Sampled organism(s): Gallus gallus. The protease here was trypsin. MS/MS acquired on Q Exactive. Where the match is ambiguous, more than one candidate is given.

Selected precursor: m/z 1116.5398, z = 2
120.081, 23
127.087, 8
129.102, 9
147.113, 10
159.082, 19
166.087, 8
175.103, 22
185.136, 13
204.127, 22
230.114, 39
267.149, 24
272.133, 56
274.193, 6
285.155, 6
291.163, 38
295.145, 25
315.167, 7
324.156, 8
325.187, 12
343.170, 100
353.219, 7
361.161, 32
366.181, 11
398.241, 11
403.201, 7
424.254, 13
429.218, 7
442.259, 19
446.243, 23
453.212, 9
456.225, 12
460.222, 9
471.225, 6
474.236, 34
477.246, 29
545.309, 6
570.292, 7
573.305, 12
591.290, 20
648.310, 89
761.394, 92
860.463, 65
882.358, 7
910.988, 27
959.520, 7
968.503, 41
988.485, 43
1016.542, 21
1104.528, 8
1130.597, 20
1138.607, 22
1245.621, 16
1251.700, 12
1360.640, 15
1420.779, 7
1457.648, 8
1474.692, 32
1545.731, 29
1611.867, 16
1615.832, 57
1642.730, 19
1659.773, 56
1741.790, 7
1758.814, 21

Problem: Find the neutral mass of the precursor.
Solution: 2231.065 Da, from (m/z − 1.00728) × 2.

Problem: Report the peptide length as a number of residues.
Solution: Its length is 22 residues.

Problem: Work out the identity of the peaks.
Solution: y1+ +K 147.113; y3+ +SG 291.163; y4+ +W 477.246; y5+ +N 591.290; y6+ +G 648.310; y7+ +L 761.394; y8+ +V 860.463; y9+ +V 959.520; y10+ +G 1016.542; y11+ +N 1130.597; y12+ +D 1245.621; y13+ +D 1360.640; y14+ +N 1474.692; y15+ +A 1545.731; y16+ +N 1659.773; b5+ 474.236; b6+ +V 573.305; y1-H2O+ 129.102; y4-NH3+ 460.222; y14-NH3+ 1457.648; y16-NH3+ 1642.730; b5-H2O+ 456.225; a5+ 446.243; a6+ 545.309; internal-VNA 285.155; internal-ALVN 398.241; internal-MSAL 403.201

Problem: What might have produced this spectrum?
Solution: AMSALVNANDDNGVVLGNWSGK
Confidence: 99%

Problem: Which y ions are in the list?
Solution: y1, y3, y4, y5, y6, y7, y8, y9, y10, y11, y12, y13, y14, y15 and y16.